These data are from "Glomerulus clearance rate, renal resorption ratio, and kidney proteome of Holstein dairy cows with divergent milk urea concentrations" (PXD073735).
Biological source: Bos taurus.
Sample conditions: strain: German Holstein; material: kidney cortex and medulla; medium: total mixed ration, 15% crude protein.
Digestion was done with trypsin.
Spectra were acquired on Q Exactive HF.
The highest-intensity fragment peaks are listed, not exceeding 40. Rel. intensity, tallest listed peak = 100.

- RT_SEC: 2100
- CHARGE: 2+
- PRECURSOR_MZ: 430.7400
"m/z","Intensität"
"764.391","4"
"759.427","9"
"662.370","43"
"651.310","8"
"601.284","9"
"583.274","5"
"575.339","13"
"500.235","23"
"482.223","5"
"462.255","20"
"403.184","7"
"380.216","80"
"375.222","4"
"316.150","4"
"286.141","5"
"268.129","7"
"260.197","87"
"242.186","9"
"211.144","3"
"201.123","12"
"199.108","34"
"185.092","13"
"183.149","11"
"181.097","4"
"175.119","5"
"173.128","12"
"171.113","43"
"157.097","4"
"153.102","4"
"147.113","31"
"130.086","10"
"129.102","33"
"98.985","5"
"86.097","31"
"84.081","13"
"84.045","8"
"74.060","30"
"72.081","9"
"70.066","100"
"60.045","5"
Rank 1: TPSISDLK
ID confidence: 99%
Formula: C37H65N9O14
Cleavages seen: 7 of 7
From protein: Elongation factor G, mitochondrial (GFM1, A0AAA9TGR1)
Protein positions: 282-289
Protein's organism: Bos taurus
Order not shown by the fragments: none
Peak annotations: 60.045 (immonium S) | 70.066 (immonium P) | 74.060 (a1) | 84.081 (immonium K-NH3) | 86.097 (immonium L/I) | 129.102 (y1-H2O) | 130.086 (y1-NH3) | 147.113 (y1) | 157.097 (PS-CO internal) | 171.113 (a2) | 173.128 (SI-CO internal) | 181.097 (b2-H2O) | 185.092 (PS internal) | 199.108 (b2) | 201.123 (SI internal) | 242.186 (y2-H2O) | 260.197 (y2) | 268.129 (b3-H2O) | 286.141 (b3) | 316.150 (ISD internal) | 375.222 (y3) | 380.216 (y7^2) | 403.184 (SISD internal) | 462.255 (y4) | 500.235 (PSISD internal) | 575.339 (y5) | 583.274 (b6-H2O) | 601.284 (b6) | 662.370 (y6) | 759.427 (y7)